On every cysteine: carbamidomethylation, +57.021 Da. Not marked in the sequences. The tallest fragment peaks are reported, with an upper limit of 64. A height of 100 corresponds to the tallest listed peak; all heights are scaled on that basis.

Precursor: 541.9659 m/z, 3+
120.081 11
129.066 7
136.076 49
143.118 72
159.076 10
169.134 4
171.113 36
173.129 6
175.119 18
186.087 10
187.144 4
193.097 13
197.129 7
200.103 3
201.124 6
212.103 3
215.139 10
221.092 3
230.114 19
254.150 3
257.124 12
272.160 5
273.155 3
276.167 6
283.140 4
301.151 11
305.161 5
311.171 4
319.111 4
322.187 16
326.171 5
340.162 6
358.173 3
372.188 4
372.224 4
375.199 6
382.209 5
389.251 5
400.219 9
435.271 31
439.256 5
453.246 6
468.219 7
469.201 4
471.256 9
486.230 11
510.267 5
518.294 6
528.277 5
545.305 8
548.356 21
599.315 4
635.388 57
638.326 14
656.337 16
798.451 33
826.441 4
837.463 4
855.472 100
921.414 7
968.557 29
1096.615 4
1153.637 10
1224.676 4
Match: AVTGAAGQIGYSLLFR, near certain, 99%
Mods: none; Theoretical neutral mass: 1622.8780 Da; Precursor mass error: -1.3 ppm; Share of listed intensity explained: 85%; Measured neutral mass: 1622.876 Da; Cleavage: one end was not made by the enzyme; Residues the ladder does not order: A1-V2, G4-A5
Ion assignments:
120.081 imm F
129.066 internal GA
136.076 imm Y
143.118 a2
159.076 internal TG
171.113 b2
173.129 internal VT-CO
175.119 y1
186.087 internal GQ
193.097 internal GY-CO
200.103 internal GAA
201.124 internal VT
212.103 internal TGA-H2O
221.092 internal GY
230.114 internal TGA
254.150 b3-H2O
257.124 internal AGQ
272.160 b3
301.151 internal TGAA
305.161 y2-NH3
311.171 b4-H2O
322.187 y2
372.224 a5
382.209 b5-H2O
400.219 b5
435.271 y3
453.246 b6-H2O
471.256 b6
510.267 b7-H2O
528.277 b7
548.356 y4
635.388 y5
638.326 b8-H2O
656.337 b8
798.451 y6
826.441 b10
837.463 y7-H2O
855.472 y7
968.557 y8
1096.615 y9
1153.637 y10
1224.676 y11

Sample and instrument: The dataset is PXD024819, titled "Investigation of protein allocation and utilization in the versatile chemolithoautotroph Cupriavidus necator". The sample originates from Cupriavidus necator H16. Recorded for this sample: strain: H16 (DSM 428); genome: GCA_000009285.2; material: whole cells; setting: chemostat steady state; medium: minimal medium, ammonium limitation (fructose carbon source); dilution rate: 0.25 per hour. The sample was digested using trypsin. These are HCD spectra acquired on Q Exactive HF.